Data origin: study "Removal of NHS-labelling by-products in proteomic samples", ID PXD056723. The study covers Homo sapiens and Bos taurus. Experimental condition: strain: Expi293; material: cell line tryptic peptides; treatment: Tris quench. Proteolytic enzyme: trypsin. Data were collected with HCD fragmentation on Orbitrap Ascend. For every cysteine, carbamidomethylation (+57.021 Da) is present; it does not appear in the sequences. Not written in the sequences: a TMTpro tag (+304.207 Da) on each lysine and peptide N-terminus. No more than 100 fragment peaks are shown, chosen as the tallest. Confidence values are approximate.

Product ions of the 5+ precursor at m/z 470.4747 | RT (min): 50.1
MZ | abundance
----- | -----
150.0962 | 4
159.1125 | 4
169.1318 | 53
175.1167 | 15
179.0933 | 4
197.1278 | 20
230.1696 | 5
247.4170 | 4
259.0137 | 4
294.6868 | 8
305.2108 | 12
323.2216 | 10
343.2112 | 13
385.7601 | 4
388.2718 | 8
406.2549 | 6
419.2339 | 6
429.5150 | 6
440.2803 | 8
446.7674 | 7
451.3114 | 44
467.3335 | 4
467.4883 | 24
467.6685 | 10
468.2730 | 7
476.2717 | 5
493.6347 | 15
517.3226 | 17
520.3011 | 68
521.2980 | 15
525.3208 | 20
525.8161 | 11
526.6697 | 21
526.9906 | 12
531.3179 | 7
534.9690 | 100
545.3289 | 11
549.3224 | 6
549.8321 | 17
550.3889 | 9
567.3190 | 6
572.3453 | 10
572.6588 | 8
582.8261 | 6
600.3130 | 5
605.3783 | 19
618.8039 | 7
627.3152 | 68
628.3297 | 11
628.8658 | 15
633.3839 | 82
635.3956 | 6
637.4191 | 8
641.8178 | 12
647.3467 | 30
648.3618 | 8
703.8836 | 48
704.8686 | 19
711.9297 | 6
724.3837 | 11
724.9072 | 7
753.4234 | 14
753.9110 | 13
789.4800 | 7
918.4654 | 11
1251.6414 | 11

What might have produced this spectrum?
TNIIPVIEDARHPHK
ID confidence: firm

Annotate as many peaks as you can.
451.3114 (y1) | 294.6868 (y2²⁺) | 343.2112 (y3²⁺) | 525.3208 (y6²⁺) | 582.8261 (y7²⁺) | 647.3467 (y8²⁺) | 703.8836 (y9²⁺) | 753.4234 (y10²⁺) | 534.9690 (y11³⁺) | 572.6588 (y12³⁺) | 648.3618 (y14³⁺) | 406.2549 (b1) | 520.3011 (b2) | 633.3839 (b3) | 305.2108 (whole tag)

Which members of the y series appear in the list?
y1, y2, y3, y6, y7, y8, y9, y10, y11, y12 and y14.

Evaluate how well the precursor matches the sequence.
The error is -10.6 ppm relative to the theoretical m/z of 470.4797.

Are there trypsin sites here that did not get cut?
Yes, 1; the enzyme did not cut after R11.

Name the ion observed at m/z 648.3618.
For m/z 648.3618, the assignment is y14³⁺: the last 14 residues (NIIPVIEDARHPHK), charge 3+.